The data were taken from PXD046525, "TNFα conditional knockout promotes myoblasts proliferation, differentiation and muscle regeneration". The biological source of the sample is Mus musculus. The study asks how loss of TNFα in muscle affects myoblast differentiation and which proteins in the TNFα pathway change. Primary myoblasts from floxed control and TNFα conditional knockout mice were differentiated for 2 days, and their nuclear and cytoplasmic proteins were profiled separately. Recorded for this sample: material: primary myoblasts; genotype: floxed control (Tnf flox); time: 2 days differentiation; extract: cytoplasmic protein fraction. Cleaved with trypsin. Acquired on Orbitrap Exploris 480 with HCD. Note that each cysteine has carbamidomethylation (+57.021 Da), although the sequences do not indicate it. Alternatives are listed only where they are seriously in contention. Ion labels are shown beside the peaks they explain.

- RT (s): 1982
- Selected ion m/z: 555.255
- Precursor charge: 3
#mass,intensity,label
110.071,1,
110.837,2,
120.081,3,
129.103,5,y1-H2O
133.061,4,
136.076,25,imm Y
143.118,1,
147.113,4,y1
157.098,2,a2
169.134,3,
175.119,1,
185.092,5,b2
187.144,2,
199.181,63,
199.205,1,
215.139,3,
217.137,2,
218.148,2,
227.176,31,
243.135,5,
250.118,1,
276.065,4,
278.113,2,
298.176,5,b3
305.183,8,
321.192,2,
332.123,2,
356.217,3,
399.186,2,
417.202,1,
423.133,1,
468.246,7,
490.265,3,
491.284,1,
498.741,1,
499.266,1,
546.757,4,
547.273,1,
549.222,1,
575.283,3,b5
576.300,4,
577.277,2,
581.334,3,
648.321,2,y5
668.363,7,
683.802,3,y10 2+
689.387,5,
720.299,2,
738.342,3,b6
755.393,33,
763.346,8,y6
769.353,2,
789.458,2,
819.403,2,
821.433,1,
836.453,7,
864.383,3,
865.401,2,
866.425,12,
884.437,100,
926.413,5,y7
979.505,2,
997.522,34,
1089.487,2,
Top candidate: [Delta:H(2)C(2)]-TGLYNYYDDEKEK (confidence 40%)
Precursor neutral mass: 1662.743 Da